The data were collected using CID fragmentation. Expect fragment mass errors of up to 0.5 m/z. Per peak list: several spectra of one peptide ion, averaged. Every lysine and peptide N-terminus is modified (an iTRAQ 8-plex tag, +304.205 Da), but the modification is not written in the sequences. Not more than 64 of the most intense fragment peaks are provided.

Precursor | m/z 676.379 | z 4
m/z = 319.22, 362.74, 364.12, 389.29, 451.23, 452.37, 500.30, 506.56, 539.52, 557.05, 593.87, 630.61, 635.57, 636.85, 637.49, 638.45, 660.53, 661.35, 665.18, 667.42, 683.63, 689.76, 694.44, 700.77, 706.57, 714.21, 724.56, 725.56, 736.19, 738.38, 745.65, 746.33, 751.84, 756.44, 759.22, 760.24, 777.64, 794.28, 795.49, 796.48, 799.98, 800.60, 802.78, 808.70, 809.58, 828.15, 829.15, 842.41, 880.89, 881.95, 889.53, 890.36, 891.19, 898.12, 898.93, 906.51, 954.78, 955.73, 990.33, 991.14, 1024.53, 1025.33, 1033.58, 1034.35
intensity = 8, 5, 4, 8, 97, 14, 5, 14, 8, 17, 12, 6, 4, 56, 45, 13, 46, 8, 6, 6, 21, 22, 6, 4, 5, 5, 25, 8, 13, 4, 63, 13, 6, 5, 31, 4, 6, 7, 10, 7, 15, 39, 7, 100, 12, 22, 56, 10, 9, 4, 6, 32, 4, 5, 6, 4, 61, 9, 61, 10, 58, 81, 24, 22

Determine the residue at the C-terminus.
Lysine, K.

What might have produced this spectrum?
FKDIFQEVYEASWK
Estimated confidence: 99%
Other possibilities: nothing close

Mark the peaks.
362.74 [y_3^2], 451.23 [y_1], 557.05 [b_4^2], 593.87 [y_7^2], 630.61 [b_5^2], 637.49 [y_2], 638.45 [y_2 13C], 694.44 [b_6^2], 706.57 [y_3-H2O], 724.56 [y_3], 725.56 [y_3 13C], 759.22 [b_7^2], 795.49 [y_4], 808.70 [b_8^2], 890.36 [b_9^2], 906.51 [y_5-H2O], 954.78 [b_10^2], 990.33 [b_11^2], 1033.58 [b_12^2]

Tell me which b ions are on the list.
b4, b5, b6, b7, b8, b9, b10, b11 and b12.

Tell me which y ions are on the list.
y1, y2, y3, y4 and y7.

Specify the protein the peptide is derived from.
Cytosolic isocitrate dehydrogenase [NADP] (CICDH, Q9SRZ6), residues 223 to 236.

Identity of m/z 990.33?
For m/z 990.33, the assignment is b_11^2: the first 11 residues (FKDIFQEVYEA), charge 2+.